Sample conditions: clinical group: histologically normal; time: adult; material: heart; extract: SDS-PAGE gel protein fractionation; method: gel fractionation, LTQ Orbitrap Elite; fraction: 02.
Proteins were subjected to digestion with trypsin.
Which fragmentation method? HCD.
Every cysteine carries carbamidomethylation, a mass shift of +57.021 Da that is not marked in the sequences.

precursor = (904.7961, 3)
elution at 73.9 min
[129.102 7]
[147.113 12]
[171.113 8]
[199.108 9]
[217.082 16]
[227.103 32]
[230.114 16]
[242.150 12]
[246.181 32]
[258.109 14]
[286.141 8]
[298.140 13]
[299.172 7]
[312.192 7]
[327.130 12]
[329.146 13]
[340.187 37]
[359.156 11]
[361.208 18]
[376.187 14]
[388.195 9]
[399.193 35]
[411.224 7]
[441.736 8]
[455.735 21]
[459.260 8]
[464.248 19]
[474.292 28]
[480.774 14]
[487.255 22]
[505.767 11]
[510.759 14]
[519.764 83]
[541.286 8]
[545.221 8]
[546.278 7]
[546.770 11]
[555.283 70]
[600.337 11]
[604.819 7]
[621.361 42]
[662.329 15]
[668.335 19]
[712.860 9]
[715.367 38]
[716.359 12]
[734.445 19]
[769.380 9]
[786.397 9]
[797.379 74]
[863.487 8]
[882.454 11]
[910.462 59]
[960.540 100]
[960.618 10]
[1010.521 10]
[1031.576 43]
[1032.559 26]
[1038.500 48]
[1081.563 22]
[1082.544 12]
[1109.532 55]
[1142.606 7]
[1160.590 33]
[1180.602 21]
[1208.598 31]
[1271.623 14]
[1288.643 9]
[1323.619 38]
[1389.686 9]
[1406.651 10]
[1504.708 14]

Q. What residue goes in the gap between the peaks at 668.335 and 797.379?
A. The distance between the peaks is 129.044, which fits the residue mass of glutamate (E), 129.043.

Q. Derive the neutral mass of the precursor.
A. 2711.366 Da, i.e. (m/z − 1.00728) × 3.

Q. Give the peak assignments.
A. 129.102 is y1-H2O, 147.113 is y1, 171.113 is internal AV, 199.108 is internal PT, 217.082 is internal DT, 227.103 is internal PE, 230.114 is internal TQ, 242.150 is internal IQ, 246.181 is y2, 258.109 is internal QE, 286.141 is internal AVD, 298.140 is internal EAP, 299.172 is internal QAV, 329.146 is internal QEA, 340.187 is internal PEI, 359.156 is internal TQE, 361.208 is y3, 376.187 is internal FLD, 399.193 is b7++, 411.224 is internal APEI, 455.735 is b8++, 474.292 is y4, 480.774 is y8++, 487.255 is internal PEIF, 510.759 is b9-H2O++, 519.764 is b9++, 546.278 is b10-H2O++, 546.770 is b10-NH3++, 555.283 is b10++, 600.337 is internal PEIFL, 604.819 is b11++, 621.361 is y5, 662.329 is b12++, 668.335 is b6, 712.860 is b13++, 715.367 is internal PEIFLD, 734.445 is y6, 769.380 is a7, 797.379 is b7, 863.487 is y7, 910.462 is b8, 960.540 is y8, 1031.576 is y9, 1142.606 is y10-H2O

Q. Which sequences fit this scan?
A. PSRPTEEIQAVDTQEAPEIFLDVK (very high, 99%)

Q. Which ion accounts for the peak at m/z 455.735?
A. The ion observed at m/z 455.735 is b8++. It represents the first 8 residues (PSRPTEEI), charge 2+.